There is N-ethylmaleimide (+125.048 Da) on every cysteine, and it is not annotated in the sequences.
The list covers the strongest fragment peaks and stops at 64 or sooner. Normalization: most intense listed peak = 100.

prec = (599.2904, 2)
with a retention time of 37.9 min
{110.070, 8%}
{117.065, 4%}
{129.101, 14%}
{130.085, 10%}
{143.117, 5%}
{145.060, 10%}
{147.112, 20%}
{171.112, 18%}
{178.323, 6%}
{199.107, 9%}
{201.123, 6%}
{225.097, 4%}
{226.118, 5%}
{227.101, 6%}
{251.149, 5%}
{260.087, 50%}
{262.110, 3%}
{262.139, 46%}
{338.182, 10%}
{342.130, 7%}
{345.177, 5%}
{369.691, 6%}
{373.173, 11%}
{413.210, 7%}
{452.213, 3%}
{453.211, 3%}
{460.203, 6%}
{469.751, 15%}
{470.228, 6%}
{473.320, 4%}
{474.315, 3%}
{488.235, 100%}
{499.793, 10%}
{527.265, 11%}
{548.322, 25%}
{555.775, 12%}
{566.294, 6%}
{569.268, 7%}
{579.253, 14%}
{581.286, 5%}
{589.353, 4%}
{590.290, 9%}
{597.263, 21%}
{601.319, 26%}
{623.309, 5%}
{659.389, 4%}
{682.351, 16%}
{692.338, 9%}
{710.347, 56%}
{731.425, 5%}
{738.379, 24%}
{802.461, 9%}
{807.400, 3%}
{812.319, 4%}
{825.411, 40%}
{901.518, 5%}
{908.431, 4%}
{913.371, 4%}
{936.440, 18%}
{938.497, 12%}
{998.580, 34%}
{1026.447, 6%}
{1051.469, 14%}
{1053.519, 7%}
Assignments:
147.11,y1 +K
262.14,y2 +D
488.24,y4 +PE
601.32,y5 +L
738.38,y6 +H
369.69,y6++
825.41,y7 +S
413.21,y7++
938.50,y8 +L
469.75,y8++
1053.52,y9 +D
527.27,y9++
555.78,y10++ +G
145.06,b2 +SG
260.09,b3 +D
373.17,b4 +L
460.20,b5 +S
597.26,b6 +H
710.35,b7 +L
807.40,b8 +P
936.44,b9 +E
1051.47,b10 +D
129.10,y1-H2O
130.09,y1-NH3
470.23,y4-H2O
579.25,b6-H2O
692.34,b7-H2O
117.07,a2
345.18,a4
569.27,a6
682.35,a7
590.29,precursor-H2O++
199.11,internal PE-CO
201.12,internal LS
225.10,internal SH
227.10,internal PE
251.15,internal HL
338.18,internal LSH
342.13,internal PED
453.21,internal DLSH
110.07,imm H
First choice: SGDLSHLPEDK
Confidence in the match: 99%
PTMs: none; Formula: C50H80N14O20; Calculated monoisotopic mass: 1196.5673 Da; Share of listed intensity explained: 79%; Bonds covered: 10 of 10; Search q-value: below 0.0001; Order not shown by the fragments: none

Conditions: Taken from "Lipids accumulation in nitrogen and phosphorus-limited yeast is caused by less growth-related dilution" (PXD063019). Organisms in this study: Yarrowia lipolytica and Rhodotorula toruloides. Sample details: strain: IFO0880; material: cells; method: label-free data-dependent acquisition, Orbitrap Fusion Lumos. Proteins were proteolysed with trypsin. Fragmentation method: HCD.